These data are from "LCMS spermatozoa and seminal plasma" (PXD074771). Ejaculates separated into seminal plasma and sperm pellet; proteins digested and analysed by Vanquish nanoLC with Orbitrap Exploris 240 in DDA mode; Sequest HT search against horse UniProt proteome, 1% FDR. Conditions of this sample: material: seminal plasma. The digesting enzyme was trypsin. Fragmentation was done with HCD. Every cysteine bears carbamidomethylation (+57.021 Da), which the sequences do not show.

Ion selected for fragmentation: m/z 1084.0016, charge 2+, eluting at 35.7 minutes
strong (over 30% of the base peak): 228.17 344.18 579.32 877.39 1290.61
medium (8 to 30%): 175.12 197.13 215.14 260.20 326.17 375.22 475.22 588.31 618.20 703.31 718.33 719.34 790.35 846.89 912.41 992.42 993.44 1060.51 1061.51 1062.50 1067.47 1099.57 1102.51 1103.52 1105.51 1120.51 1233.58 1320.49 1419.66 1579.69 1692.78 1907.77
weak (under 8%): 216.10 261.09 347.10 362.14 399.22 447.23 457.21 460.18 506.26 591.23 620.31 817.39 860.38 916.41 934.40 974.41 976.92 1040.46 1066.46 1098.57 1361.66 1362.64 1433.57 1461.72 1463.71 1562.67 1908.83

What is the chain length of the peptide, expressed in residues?
The peptide has 18 residues.

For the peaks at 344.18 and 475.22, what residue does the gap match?
A difference of 131.04 is observed; it matches methionine (M), residue mass 131.04.

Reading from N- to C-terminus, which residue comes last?
K, that is, lysine.

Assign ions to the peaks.
y2 +LK 260.20; y3 +D 375.22; y4 +M 506.26; y5 +N 620.31; y7 +PC 877.39; y8 +D 992.42; y9 +K 1120.51; y10 +L 1233.58; y11 +E 1362.64; y12 +G 1419.66; y13 +C 1579.69; y13 2+ 790.35; y14 +I 1692.78; y14 2+ 846.89; y15 2+ +M 912.41; y16 2+ +E 976.92; b2 +LT 215.14; b3 +E 344.18; b4 +M 475.22; b5 +I 588.31; b8 +CGE 934.40; b11 +LKD 1290.61; b16 1907.77; y8-H2O 974.41; y9-H2O 1102.51; y13-NH3 1562.67; b2-H2O 197.13; b3-H2O 326.17; b4-H2O 457.21; a4 447.23; int EM 261.09; int CGE 347.10; int TEM 362.14; int ICGE 460.18; int PCNMD 618.20; y9-H2O M+1 1103.52

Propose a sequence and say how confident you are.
{"LTEMICGELKDPCNMDLK": "99%"}

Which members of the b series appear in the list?
b2, b3, b4, b5, b8, b11 and b16.

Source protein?
Serine peptidase inhibitor, Kunitz type 4 (SPINT4, A0A5F5PRM3), residues 29 to 46.